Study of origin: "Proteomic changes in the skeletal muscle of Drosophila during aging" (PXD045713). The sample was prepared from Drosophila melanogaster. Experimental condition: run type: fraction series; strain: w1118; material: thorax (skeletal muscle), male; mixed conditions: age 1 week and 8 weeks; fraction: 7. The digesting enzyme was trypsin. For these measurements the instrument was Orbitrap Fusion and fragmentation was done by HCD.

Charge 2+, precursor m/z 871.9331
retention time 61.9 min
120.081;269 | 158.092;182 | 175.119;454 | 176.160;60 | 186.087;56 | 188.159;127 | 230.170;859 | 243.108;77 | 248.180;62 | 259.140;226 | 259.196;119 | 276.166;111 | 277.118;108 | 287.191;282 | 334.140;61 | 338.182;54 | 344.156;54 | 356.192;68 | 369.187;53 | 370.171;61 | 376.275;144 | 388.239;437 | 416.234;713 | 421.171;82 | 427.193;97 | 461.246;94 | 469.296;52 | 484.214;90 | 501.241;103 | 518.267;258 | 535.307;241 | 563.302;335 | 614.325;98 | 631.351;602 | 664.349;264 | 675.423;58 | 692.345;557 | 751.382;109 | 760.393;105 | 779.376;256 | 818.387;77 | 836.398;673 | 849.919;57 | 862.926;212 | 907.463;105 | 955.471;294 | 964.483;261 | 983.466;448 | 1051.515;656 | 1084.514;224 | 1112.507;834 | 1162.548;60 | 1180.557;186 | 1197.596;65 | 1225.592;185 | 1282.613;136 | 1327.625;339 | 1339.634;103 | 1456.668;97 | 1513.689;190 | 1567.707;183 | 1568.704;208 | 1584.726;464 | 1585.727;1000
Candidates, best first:
- [+229.1629]-GEFESGFELGGQTR (0.99)
Mods: a TMT 6/10/11-plex tag on the N-terminus
Calculated mass: 1741.8474 Da
Error: +2.4 ppm
Matched intensity: 80%
Bonds covered: 13 of 13
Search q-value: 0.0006
Source protein: Protein HBS1 (HBS1, Q9W074)
Protein's organism: Drosophila melanogaster
Precursor neutral mass: 1741.852 Da
Annotation: 120.081 -> imm(F) | 158.092 -> y1-NH3 | 175.119 -> y1 | 186.087 -> int GQ | 230.170 -> intact tag | 243.108 -> int GGQ | 259.140 -> y2-NH3 | 259.196 -> a1 | 276.166 -> y2 | 277.118 -> int EF | 287.191 -> b1 | 334.140 -> int GFE | 344.156 -> int GGQT | 356.192 -> int LGGQ | 388.239 -> a2 | 416.234 -> b2 | 421.171 -> int FESG | 461.246 -> y4 | 501.241 -> y5-NH3 | 518.267 -> y5 | 535.307 -> a3 | 563.302 -> b3 | 614.325 -> y6-NH3 | 631.351 -> y6 | 664.349 -> a4 | 692.345 -> b4 | 751.382 -> a5 | 760.393 -> y7 | 779.376 -> b5 | 818.387 -> b6-H2O | 836.398 -> b6 | 862.926 -> p-H2O 2+ | 907.463 -> y8 | 955.471 -> a7 | 964.483 -> y9 | 983.466 -> b7 | 1051.515 -> y10 | 1084.514 -> a8 | 1112.507 -> b8 | 1162.548 -> y11-H2O | 1180.557 -> y11 | 1197.596 -> a9 | 1225.592 -> b9 | 1282.613 -> b10 | 1327.625 -> y12 | 1339.634 -> b11 | 1456.668 -> y13